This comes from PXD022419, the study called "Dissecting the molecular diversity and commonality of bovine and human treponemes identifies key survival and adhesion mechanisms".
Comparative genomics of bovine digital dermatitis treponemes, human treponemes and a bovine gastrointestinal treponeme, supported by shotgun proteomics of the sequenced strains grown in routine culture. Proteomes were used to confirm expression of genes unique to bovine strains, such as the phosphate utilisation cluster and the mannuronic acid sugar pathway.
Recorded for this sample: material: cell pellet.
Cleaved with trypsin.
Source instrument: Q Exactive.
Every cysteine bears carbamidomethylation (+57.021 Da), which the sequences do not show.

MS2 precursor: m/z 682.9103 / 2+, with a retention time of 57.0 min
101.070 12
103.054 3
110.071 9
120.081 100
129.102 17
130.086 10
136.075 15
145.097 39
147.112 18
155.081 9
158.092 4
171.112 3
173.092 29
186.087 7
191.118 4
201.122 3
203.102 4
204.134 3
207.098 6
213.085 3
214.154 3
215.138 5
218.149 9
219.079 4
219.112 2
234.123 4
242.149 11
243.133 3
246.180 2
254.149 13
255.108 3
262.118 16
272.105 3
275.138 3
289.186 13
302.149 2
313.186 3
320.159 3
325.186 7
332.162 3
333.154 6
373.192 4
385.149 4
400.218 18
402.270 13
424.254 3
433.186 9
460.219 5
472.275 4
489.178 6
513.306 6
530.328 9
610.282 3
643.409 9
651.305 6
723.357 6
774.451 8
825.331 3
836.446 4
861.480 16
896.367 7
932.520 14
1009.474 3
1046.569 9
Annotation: 147.112 y1, 129.102 y1-H2O, 130.086 y1-NH3, 110.071 H immonium, 723.357 b6, 215.138 a2, 836.446 b7, 243.133 b2, 610.282 b5, 246.180 y2
Interpretation: IETEHLLIGLVK
Probability: 90%
Modified residues: none | Elemental formula: C63H109N15O18 | Calculated mass: 1363.8075 Da | Mass error: -1.1 ppm | Explained intensity: 13% | Bond coverage: 6 of 11 | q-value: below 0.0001 | From protein: Pyrophosphate--fructose 6-phosphate 1-phosphotransferase (pfp, A0AA87TFM1) | Protein positions: 389-400 | Precursor neutral mass: 1363.806 Da | Order not shown by the fragments: I1-E2, T3-H5, I8-L10
Further peaks fit a co-eluting peptide: TAFNASMIQLAAK (2+, m/z 683.36): 173.092 b2, 218.149 y2, 289.186 y3, 320.159 b3, 402.270 y4, 530.328 y5, 643.409 y6, 774.451 y7, 861.480 y8, 932.520 y9, 1046.569 y10